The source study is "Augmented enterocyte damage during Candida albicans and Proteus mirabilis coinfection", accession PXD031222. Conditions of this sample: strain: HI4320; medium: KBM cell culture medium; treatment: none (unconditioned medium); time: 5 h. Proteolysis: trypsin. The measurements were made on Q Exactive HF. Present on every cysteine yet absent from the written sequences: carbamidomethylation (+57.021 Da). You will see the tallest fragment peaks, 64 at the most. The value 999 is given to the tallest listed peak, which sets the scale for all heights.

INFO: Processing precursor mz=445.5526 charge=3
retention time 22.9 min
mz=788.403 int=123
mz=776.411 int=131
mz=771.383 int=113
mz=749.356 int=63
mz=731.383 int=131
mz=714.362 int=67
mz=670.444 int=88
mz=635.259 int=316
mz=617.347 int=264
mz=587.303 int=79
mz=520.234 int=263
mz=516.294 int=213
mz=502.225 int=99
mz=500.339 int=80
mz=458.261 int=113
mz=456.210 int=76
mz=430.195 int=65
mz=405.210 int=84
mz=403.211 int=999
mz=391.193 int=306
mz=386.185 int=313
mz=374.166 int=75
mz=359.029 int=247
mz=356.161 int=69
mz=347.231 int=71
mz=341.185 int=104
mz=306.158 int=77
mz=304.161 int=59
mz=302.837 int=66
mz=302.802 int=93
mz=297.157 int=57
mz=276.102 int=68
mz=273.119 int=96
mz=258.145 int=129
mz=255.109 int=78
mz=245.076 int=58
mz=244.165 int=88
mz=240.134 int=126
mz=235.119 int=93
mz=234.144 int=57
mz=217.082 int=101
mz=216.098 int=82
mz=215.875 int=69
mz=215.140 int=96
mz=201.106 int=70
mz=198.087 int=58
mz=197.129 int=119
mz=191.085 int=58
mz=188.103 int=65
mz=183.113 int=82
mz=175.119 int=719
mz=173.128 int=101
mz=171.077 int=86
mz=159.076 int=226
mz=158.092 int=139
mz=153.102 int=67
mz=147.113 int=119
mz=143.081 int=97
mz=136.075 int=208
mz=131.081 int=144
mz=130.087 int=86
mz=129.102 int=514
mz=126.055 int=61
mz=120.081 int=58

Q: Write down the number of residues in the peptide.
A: 11 residues in total.

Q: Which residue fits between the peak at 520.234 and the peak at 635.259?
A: The gap comes to 115.025. The residue that fits is aspartate (D), residue mass 115.027.

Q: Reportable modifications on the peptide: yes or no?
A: No modifications to list.

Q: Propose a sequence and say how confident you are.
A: KESIELDESER (firm, 99%)

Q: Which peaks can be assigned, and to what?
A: 175.119 y1; 635.259 y5; 391.193 y3; 520.234 y4; 158.092 y1-NH3; 258.145 b2; 240.134 b2-H2O; 458.261 b4; 502.225 y4-H2O; 587.303 b5; 374.166 y3-NH3; 430.195 y7-H2O^2; 304.161 y2
Likely co-fragmented peptide: TGNTLPMR (2+, m/z 445.23): 159.076 b2; 273.119 b3; 306.158 y2; 403.211 y3; 516.294 y4; 617.347 y5; 731.383 y6; 788.403 y7